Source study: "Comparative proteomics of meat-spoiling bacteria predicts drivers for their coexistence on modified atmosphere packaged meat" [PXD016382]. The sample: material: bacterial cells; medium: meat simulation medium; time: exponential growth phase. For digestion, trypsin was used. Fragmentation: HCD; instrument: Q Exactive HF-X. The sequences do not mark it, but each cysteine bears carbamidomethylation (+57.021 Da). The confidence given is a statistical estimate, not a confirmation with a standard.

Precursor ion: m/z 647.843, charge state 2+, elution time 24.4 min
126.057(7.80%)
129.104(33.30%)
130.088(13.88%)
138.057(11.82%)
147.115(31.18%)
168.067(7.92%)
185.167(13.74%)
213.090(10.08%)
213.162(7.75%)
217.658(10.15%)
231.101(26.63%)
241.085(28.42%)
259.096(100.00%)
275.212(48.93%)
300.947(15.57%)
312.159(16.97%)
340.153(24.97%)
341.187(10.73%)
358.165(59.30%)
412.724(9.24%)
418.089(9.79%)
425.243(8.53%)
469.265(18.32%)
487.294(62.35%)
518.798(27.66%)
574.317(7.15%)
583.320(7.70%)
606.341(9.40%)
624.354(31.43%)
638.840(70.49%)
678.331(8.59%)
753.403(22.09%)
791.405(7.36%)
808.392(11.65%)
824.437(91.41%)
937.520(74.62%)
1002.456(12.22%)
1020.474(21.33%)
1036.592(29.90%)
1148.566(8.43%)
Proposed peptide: EEVIAEHPDKK
Confidence: 0.99
Lower-ranked matches: none close
Calculated mass: 1293.6565 Da; Matched intensity: 90%; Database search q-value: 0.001; Termini: one end was not made by the enzyme; Residues whose order the peaks leave open: P8-D9
What each peak is: [(147.115, "y1"), (275.212, "y2"), (487.294, "y4"), (624.354, "y5"), (753.403, "y6"), (824.437, "y7"), (412.724, "y7^2+"), (937.520, "y8"), (469.265, "y8^2+"), (1036.592, "y9"), (518.798, "y9^2+"), (583.320, "y10^2+"), (259.096, "b2"), (358.165, "b3"), (808.392, "b7"), (1020.474, "b9"), (1148.566, "b10"), (129.104, "y1-18"), (130.088, "y1-17"), (606.341, "y5-18"), (574.317, "y10-18^2+"), (241.085, "b2-18"), (340.153, "b3-18"), (1002.456, "b9-18"), (231.101, "a2"), (638.840, "p-18^2+"), (185.167, "int(VI-28)"), (213.090, "int(PD)"), (213.162, "int(VI)"), (341.187, "int(PDK)")]